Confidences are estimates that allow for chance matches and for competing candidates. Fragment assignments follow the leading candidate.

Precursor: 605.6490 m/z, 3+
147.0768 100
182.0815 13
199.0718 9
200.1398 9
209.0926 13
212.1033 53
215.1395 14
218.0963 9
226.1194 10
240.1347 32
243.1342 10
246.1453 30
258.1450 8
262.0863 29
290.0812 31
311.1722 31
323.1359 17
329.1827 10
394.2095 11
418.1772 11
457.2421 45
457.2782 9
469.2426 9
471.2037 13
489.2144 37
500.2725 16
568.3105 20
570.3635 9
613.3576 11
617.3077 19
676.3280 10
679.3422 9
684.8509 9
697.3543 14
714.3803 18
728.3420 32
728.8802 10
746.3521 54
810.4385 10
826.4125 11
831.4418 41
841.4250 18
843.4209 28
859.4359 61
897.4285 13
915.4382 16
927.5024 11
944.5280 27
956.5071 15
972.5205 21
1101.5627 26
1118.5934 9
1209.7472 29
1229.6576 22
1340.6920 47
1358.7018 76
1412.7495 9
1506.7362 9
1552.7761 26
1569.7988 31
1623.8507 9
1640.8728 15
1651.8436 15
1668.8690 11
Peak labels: y1 (147.0768) | y2 (246.1453) | y4 (457.2421) | y6 (714.3803) | y7 (843.4209) | y8 (956.5071) | b2 (290.0812) | b3 (418.1772) | b4 (489.2144) | b5 (617.3077) | b6 (746.3521) | b7 (859.4359) | b8 (972.5205) | b9 (1101.5627) | b10 (1229.6576) | b11 (1358.7018) | b13 (1569.7988) | b14 (1668.8690) | y6-NH3 (697.3543) | b4-H2O (471.2037) | b6-H2O (728.3420) | b7-H2O (841.4250) | b11-H2O (1340.6920) | b13-NH3 (1552.7761) | b14-NH3 (1651.8436) | a2 (262.0863) | a7 (831.4418) | a8 (944.5280) | a14 (1640.8728) | int KA (200.1398) | int PN (212.1033) | int EI-CO (215.1395) | int EK-H2O (240.1347) | int EI (243.1342) | int EK (258.1450) | int PNV (311.1722) | int EKA (329.1827) | int EKAK (457.2782) | int KEPN (469.2426) | int LEKE (500.2725)
Peptide: C(+57.02)EKAKEILEKEPNVQ
Estimated probability: 99%
Lower-ranked matches: n/a
Modifications: carbamidomethylation on C1
Calculated monoisotopic mass: 1813.9244 Da
Mass error: +0.4 ppm
Intensity explained: 80%
Bond coverage: 12 of 14
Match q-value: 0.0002
Protein match: Serine/threonine-protein phosphatase 2A catalytic subunit (let-92, G5EGK8)
Residues: 41-55
Taxon: Caenorhabditis elegans
Neutral mass: 1813.925 Da
Order taken from the database: C1-E2, P12-N13

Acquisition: Sample origin: Caenorhabditis elegans. Experimental condition: strain: syp-4::ha(ie29); gfp::cosa-1(meIs8); genotype: HA-tagged SYP-4, GFP-tagged COSA-1; material: meiotic nuclei from germline; time: young adult (48 hours after L1); medium: peptone-enriched nematode growth medium with E. coli OP50; treatment: bait: anti-HA antibody (SYP-4::HA); extract: anti-HA immunoprecipitation, in-gel digestion. Cleaved with chymotrypsin.